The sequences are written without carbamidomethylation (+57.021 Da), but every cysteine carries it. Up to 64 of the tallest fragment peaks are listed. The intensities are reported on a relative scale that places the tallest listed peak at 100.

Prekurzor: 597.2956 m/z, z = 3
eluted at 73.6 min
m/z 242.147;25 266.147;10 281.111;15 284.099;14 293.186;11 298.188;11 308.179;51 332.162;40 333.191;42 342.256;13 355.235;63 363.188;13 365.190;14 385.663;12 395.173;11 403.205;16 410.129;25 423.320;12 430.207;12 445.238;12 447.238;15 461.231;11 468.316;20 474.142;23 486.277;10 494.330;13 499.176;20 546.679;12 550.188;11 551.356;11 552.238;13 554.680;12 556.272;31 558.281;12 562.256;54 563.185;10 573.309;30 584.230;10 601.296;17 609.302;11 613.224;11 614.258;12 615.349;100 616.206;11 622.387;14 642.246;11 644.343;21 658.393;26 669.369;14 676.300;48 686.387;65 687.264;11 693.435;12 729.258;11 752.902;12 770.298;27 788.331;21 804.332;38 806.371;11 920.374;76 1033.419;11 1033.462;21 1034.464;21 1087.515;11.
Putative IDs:
1) LQIIM[Oxidation]AALDENDNWK: 0.99
Precursor mass error: -3.7 ppm; Explained intensity: 51%; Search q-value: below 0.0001; Precursor neutral mass: 1788.865 Da; Order not shown by the fragments: L1-Q2, D9-E10, W14-K15
Ions assigned: 242.147 is b2, 332.162 is int. IM[Oxidation]A, 333.191 is y2, 355.235 is b3, 430.207 is y3-NH3, 447.238 is y3, 468.316 is b4, 474.142 is int. DEND, 551.356 is b5-CH4SO, 562.256 is y4, 615.349 is b5, 622.387 is b6-CH4SO, 658.393 is a6, 669.369 is b6-NH3, 676.300 is y5, 686.387 is b6, 788.331 is y6-NH3, 920.374 is y7, 1033.462 is y8, 1034.464 is y8 13C

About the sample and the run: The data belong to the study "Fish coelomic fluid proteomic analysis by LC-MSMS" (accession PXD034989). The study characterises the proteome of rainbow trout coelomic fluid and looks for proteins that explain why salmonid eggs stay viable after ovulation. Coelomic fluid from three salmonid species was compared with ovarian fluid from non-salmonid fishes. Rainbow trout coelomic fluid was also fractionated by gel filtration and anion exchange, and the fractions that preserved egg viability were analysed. Digested with trypsin. The data come from timsTOF Pro.